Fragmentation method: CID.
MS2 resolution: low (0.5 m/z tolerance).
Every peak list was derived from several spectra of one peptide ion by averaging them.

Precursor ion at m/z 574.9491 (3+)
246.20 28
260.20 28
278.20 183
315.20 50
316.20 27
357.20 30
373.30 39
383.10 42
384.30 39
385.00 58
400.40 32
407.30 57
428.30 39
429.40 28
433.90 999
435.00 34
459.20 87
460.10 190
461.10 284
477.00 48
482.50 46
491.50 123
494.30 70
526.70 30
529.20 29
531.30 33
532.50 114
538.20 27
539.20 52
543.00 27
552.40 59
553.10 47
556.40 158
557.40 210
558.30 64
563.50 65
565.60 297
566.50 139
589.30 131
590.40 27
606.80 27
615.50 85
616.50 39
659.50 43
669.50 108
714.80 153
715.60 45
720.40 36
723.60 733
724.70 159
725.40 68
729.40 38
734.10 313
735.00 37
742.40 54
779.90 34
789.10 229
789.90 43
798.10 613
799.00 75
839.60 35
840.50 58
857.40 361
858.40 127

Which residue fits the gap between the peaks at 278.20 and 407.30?
A difference of 129.10 is observed; it matches glutamate (E), residue mass 129.04.

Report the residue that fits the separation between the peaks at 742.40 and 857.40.
Taking the difference yields 115.00, in agreement with aspartate (D), residue mass 115.03.

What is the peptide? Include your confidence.
1. KKEGALDDTRDSEMK, 99%

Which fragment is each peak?
278.20 is y(2); 407.30 is y(3); 494.30 is y(4); 433.90 is y(7)²⁺; 491.50 is y(8)²⁺; 669.50 is y(12)²⁺; 734.10 is y(13)²⁺; 798.10 is y(14)²⁺; 532.50 is y(14)³⁺; 742.40 is b(7); 857.40 is b(8); 615.50 is b(11)²⁺; 723.60 is b(13)²⁺; 789.10 is b(14)²⁺ or y(14)-H2O²⁺; 858.40 is b(8) 13C

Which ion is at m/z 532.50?
Peak at m/z 532.50, assigned y(14)³⁺: the last 14 residues (KEGALDDTRDSEMK), charge 3+.

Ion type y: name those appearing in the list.
y2, y3, y4, y7, y8, y12, y13 and y14.

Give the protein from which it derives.
Clusterin (Clu, P05371), residues 79 to 93.

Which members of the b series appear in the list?
b7, b8, b11 and b13.